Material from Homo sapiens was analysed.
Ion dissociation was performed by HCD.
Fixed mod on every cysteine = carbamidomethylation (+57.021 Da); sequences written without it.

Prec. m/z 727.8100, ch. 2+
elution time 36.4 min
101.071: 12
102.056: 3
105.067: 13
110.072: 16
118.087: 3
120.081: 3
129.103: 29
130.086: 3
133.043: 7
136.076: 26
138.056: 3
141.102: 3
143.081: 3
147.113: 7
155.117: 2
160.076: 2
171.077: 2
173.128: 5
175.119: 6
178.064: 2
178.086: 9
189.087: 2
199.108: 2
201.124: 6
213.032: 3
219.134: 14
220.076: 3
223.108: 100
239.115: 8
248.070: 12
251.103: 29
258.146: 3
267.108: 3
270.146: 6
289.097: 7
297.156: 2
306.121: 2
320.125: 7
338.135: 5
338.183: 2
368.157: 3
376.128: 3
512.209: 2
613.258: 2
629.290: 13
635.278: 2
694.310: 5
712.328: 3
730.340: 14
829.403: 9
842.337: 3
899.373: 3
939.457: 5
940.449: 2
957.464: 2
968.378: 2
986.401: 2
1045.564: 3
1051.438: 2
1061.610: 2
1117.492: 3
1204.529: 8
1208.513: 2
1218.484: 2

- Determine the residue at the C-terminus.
  Valine, symbol V.

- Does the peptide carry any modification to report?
  None.

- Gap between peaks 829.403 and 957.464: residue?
  gap=128.061; residue=glutamine (Q); residue mass=128.059

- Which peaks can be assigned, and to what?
  y1 +V = 118.087 | y2 +T = 219.134 | y6 = 629.290 | y7 +T = 730.340 | y8 +V = 829.403 | y9 +Q = 957.464 | y10 +C = 1117.492 | y11 +S = 1204.529 | b2 +SY = 251.103 | b3 +S = 338.135 | y2-H2O = 201.124 | y7-H2O = 712.328 | y9-H2O = 939.457 | b3-H2O = 320.125 | b11-H2O = 1218.484 | a2 = 223.108 | int ST-H2O = 171.077 | int ST = 189.087 | int SC-CO = 220.076 | int TH = 239.115 | int SC = 248.070 | int HE = 267.108 | int CQ = 289.097 | int VTH = 338.183 | int THE = 368.157 | int SCQ = 376.128 | immonium Q = 101.071 | immonium E = 102.056 | immonium H = 110.072 | immonium C(cam) = 133.043 | immonium Y = 136.076

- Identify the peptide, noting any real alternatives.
  SYSCQVTHEGSTV
Reliability: 90%

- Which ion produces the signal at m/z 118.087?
  The signal at m/z 118.087 corresponds to y1, namely the last residue (V), charge 1+.

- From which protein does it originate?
  Immunoglobulin lambda-1 light chain (P0DOX8), residues 194 to 206 (not unique: other genes encoding it, 5).